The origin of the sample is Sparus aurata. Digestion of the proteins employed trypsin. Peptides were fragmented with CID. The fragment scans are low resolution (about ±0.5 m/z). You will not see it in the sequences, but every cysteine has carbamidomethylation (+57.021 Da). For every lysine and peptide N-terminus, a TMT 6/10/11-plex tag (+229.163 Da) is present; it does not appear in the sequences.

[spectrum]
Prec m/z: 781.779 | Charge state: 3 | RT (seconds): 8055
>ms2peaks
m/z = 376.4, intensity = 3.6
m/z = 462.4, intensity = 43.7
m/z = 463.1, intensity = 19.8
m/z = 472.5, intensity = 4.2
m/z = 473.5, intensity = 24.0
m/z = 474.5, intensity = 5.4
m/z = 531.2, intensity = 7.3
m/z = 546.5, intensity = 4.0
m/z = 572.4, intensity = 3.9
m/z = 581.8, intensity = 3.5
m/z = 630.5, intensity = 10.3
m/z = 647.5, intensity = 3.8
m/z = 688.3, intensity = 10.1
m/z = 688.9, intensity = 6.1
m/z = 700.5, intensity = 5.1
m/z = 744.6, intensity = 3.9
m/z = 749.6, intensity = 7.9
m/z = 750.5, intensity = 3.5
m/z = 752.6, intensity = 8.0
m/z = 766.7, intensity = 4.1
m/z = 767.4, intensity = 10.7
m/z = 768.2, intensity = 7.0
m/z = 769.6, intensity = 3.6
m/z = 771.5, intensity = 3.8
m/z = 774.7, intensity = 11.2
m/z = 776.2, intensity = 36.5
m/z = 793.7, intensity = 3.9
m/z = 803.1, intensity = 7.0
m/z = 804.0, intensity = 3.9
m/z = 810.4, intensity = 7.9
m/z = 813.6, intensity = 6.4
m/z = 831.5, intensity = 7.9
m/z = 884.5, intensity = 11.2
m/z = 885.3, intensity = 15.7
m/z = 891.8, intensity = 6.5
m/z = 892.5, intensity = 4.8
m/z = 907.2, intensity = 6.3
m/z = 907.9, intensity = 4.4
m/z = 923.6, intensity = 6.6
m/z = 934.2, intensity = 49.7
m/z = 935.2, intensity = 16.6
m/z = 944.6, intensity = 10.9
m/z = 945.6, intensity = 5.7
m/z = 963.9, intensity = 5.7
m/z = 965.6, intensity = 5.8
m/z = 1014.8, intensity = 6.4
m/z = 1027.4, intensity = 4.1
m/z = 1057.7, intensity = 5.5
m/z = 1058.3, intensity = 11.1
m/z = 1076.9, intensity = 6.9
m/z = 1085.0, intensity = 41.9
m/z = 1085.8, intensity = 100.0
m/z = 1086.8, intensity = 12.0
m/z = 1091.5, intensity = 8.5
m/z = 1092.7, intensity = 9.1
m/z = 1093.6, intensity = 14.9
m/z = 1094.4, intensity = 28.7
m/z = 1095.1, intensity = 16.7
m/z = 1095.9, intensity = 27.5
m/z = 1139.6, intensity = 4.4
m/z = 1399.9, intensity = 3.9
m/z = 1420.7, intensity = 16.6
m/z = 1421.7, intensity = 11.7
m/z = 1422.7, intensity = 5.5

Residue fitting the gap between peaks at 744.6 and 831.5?
The spacing of 86.9 matches serine (S), whose residue mass is 87.0.

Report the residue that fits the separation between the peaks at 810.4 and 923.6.
Observed 113.2, residue mass 113.1, matched to leucine or isoleucine (L/I).

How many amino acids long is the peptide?
Length: 16 residues.

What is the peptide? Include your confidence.
STLVNSLFLTDIYKDR
ID confidence: near certain, 99%

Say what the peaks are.
647.5: y3
810.4: y4
923.6: y5
462.4: y5++
1139.6: y7
1399.9: y9
700.5: y9++
907.2: y13++
531.2: b3
630.5: b4
744.6: b5
831.5: b6
944.6: b7
1091.5: b8
546.5: b8++
1420.7: b11
767.4: b12++
1085.0: b15++
945.6: b7 13C
1421.7: b11 13C

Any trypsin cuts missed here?
Count: 1. Location: after K14.